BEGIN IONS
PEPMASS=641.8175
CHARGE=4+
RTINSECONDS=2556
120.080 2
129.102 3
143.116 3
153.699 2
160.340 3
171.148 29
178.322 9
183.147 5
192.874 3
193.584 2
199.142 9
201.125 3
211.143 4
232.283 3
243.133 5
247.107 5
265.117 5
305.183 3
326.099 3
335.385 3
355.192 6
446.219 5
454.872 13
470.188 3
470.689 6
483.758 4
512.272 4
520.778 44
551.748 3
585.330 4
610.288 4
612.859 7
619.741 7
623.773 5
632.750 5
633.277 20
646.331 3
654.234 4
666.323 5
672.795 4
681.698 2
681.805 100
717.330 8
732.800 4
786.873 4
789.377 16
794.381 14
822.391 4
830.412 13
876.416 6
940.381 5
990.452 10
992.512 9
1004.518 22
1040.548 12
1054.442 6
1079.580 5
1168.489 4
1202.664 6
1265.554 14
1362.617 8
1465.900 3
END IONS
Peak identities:
ion	m/z
y(6)^2+	355.192
y(9)	1054.442
y(10)	1168.489
y(11)	1265.554
y(11)^2+	633.277
y(12)	1362.617
y(12)^2+	681.805
y(12)^3+	454.872
y(14)^2+	786.873
y(15)^2+	822.391
y(22)^3+	789.377
b(2)	199.142
b(10)	992.512
b(12)	1202.664
y(12)-H2O^2+	672.795
a(2)	171.148
PL-CO internal	183.147
VT internal	201.125
PL internal	211.143
PPNDDD internal	654.234
Putative IDs: {"VVTANEHLGAPLPPNDDDVHSNPR": "90%"}
Modifications: none
Monoisotopic mass: 2563.2415 Da
Matched intensity: 50%
Bonds covered: 8 of 23
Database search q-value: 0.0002
Protein: Proteophosphoglycan ppg4 (AAT19DRAFT_10590, A0A2S9ZZ68)
Organism: Rhodotorula toruloides

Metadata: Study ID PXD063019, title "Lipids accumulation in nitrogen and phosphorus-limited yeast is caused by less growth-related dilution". Organisms in this study: Yarrowia lipolytica and Rhodotorula toruloides. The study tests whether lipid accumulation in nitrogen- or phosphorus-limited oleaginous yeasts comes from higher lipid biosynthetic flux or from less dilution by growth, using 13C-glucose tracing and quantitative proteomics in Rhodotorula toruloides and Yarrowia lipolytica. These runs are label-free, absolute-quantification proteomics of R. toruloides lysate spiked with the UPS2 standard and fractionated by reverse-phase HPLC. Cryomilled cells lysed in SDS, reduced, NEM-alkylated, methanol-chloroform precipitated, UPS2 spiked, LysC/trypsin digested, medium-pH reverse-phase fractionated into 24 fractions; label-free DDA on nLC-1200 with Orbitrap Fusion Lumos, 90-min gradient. Sample details: strain: IFO0880; material: cells; method: label-free data-dependent acquisition, Orbitrap Fusion Lumos. The peptides result from digestion with trypsin. Fragmentation method: HCD.